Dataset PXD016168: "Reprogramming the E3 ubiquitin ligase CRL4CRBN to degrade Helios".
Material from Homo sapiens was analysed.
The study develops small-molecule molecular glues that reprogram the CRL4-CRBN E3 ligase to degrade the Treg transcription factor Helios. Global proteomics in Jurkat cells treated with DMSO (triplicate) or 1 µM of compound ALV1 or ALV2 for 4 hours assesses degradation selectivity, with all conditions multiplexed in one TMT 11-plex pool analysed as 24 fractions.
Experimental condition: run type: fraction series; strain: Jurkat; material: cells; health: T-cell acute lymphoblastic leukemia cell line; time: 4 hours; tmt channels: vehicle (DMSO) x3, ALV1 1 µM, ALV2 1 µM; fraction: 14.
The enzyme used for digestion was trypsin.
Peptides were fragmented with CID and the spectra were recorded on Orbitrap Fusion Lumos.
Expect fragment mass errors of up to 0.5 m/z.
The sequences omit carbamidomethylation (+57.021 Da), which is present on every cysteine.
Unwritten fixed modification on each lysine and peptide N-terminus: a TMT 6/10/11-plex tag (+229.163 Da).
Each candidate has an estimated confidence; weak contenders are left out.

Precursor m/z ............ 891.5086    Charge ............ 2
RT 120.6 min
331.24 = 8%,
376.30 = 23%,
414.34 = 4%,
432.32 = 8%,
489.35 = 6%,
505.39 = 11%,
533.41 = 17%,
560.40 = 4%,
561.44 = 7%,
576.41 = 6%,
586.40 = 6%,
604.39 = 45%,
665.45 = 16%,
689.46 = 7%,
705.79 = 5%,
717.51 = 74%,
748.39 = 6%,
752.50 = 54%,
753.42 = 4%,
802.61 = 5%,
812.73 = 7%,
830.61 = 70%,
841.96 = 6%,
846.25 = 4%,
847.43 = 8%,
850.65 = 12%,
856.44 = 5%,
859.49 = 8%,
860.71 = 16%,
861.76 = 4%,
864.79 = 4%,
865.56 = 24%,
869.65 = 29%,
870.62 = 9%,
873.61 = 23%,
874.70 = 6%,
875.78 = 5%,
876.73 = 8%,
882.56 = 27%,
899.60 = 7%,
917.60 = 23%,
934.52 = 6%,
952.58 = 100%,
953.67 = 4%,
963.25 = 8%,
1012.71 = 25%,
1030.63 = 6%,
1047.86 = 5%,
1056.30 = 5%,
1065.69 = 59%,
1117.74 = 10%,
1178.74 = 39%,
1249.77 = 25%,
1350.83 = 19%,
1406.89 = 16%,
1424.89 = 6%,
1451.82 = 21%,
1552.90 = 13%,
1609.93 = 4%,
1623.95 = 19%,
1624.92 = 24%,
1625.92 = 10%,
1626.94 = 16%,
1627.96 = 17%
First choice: TTTALISLSCEK - secure
Elemental formula: C71[13C]8H138N16[15N]2O25S
Theoretical neutral mass: 1781.0010 Da
Explained intensity: 73%
Backbone bonds with an ion: 10 of 11
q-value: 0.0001
Source protein: DNA repair and recombination protein RAD54B (RAD54B, Q9Y620)
Order not shown by the fragments: C10-E11
Identified fragments: y1 +K 376.30; y3 +CE 665.45; y4 +S 752.50; y5 +L 865.56; y6 +S 952.58; y7 +I 1065.69; y8 +L 1178.74; y9 +A 1249.77; y10 +T 1350.83; y11 +T 1451.82; b1 +T 331.24; b2 +T 432.32; b3 +T 533.41; b4 +A 604.39; b5 +L 717.51; b6 +I 830.61; b7 +S 917.60; b8 +L 1030.63; b9 +S 1117.74; b11 +CE 1406.89; y5-H2O 847.43; y6-H2O 934.52; b2-H2O 414.34; b4-H2O 586.40; b6-H2O 812.73; b7-H2O 899.60; b8-H2O 1012.71; a4 576.41; a5 689.46; a6 802.61; y2 or a3 505.39; precursor-H2O(2+) 882.56; y4 M+1 753.42; y6 M+1 953.67